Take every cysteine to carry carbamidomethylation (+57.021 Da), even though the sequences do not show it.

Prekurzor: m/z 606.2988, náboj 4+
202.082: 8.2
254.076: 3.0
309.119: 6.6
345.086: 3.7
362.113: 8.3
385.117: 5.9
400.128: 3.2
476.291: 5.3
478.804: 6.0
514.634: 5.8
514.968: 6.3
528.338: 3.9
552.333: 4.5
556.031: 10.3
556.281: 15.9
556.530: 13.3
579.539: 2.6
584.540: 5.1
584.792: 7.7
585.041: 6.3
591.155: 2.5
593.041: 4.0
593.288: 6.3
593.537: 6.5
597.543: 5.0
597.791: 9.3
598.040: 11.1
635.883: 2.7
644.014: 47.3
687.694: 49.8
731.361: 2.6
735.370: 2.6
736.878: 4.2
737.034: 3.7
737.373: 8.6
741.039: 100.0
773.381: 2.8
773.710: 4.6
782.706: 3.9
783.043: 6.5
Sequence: SNCMDCLDRTNVIQSLLARR
Assignment confidence: strong
Close rivals: none
Mods: only the fixed ones; Formula: C96H168N34O33S3; Precursor mass error: -0.6 ppm; Matched intensity: 75%; Backbone bonds with an ion: 10 of 19; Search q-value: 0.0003; Species: Mus musculus; Residues the ladder does not order: D5-C6, T10-N11, I13-R20
Annotation:
478.804  y8++
528.338  y9++
635.883  y11++
476.291  y12+++
514.634  y13+++
552.333  y14+++
644.014  y16+++
687.694  y17+++
741.039  y18+++
556.031  y18++++
584.540  y19++++
202.082  b2
362.113  b3
345.086  b3-NH3
591.155  b5-NH3
514.968  y13+++ isotope
556.281  y18++++ isotope
556.530  y18++++ 2nd isotope
584.792  y19++++ isotope
585.041  y19++++ 2nd isotope

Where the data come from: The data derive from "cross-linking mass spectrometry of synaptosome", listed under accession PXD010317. In terms of species, the sample is from Mus musculus. Sample details: run type: fraction series; strain: C57BL/6; material: hippocampus; extract: synaptosome fraction; treatment: DSSO cross-linking; fraction: SCX fraction 18. Digested with trypsin. Measured on LTQ Orbitrap Elite (CID).